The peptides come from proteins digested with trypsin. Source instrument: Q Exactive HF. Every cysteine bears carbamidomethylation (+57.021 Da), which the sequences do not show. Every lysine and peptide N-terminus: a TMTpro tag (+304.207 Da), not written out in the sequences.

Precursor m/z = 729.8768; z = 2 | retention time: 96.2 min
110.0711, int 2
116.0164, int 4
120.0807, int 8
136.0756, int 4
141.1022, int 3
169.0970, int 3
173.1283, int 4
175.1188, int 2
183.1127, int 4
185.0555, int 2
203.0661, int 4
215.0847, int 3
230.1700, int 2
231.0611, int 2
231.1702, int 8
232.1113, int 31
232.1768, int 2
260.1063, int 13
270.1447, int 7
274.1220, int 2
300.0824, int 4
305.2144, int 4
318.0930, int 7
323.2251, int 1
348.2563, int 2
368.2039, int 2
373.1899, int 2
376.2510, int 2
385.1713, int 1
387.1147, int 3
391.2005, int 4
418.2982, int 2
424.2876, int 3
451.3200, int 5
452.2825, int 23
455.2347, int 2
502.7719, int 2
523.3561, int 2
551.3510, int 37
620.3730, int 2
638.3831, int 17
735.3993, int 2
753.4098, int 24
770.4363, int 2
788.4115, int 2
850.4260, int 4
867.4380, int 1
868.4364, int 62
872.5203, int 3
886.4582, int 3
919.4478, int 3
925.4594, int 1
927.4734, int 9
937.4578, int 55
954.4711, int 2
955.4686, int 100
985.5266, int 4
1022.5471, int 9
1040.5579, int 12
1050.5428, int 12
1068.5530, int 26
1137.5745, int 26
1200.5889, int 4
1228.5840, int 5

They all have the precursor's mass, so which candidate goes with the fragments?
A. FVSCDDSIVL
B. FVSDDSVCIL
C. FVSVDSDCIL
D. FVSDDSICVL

D, i.e. FVSDDSICVL. Matching the b and y ions to the spectrum gives 5 for A, 6 for B, 3 for C and 10 for D.

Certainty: almost certain, 99%
Marked peaks: [(120.08, "imm(F)"), (185.06, "int. SD-H2O"), (203.07, "int. SD"), (231.06, "int. DD"), (231.17, "y2"), (232.11, "int. CV-CO"), (260.11, "int. CV"), (274.12, "int. IC"), (300.08, "int. SDD-H2O"), (305.21, "cleaved tag"), (318.09, "int. SDD"), (373.19, "y3-H2O"), (391.20, "y3"), (424.29, "a1"), (452.28, "b1"), (523.36, "a2"), (551.35, "b2"), (620.37, "b3-H2O"), (638.38, "b3"), (735.40, "b4-H2O"), (753.41, "b4"), (850.43, "b5-H2O"), (868.44, "b5"), (927.47, "a6"), (937.46, "b6-H2O"), (955.47, "b6"), (1040.56, "a7"), (1050.54, "b7-H2O"), (1068.55, "b7"), (1200.59, "a8"), (1228.58, "b8")]